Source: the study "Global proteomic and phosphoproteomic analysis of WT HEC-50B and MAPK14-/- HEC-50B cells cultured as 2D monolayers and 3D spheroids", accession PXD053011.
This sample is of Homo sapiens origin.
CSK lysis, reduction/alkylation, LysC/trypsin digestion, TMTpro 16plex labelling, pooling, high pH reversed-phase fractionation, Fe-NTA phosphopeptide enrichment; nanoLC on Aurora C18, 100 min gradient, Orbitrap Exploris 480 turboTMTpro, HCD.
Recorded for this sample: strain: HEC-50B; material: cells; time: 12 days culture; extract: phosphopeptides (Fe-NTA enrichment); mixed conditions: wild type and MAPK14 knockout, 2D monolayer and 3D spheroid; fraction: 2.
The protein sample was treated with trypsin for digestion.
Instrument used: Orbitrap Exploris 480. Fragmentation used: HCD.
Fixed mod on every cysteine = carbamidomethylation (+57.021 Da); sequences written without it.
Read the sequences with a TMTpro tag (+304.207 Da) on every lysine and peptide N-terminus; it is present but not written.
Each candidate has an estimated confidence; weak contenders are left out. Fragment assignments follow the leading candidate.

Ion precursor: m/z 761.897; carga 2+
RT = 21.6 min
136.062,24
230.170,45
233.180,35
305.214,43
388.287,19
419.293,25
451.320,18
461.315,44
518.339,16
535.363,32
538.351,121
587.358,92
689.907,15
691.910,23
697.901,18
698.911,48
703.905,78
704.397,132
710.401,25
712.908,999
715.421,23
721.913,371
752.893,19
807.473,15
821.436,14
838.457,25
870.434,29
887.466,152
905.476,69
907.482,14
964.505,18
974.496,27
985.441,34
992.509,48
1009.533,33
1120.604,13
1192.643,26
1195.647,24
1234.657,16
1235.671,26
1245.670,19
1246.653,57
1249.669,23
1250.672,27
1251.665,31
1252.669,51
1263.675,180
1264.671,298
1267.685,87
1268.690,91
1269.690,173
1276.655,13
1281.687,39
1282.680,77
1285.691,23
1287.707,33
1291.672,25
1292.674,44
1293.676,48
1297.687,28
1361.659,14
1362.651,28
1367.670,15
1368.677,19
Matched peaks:
| m/z | ion |
|---|---|
| 305.214 | whole tag |
| 451.320 | y1 |
| 461.315 | b1 |
| 518.339 | b2 |
| 538.351 | y2 |
| 587.358 | b3-H3PO4 |
| 710.401 | y4 |
| 712.908 | parent-H3PO4++ |
| 715.421 | b4-H3PO4 |
| 752.893 | parent-H2O++ |
| 821.436 | y5-NH3 |
| 838.457 | y5 |
| 887.466 | b6-H3PO4 |
| 907.482 | y6-H3PO4 |
| 964.505 | y7-H3PO4 |
| 974.496 | b7-H3PO4 |
| 985.441 | b6 |
Best match: RGS(ph)QGDSK
Confidence: secure
Chemical formula: C47[13C]14H106N15[15N]4O23P; Explained intensity: 39%; Backbone bonds with an ion: 6 of 7; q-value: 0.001; Protein: PDZ and LIM domain protein 5 (PDLIM5, Q96HC4); Residues: 226-233; Protein's organism: Homo sapiens; Observed mass: 1521.779 Da; Residues whose order the peaks leave open: G5-D6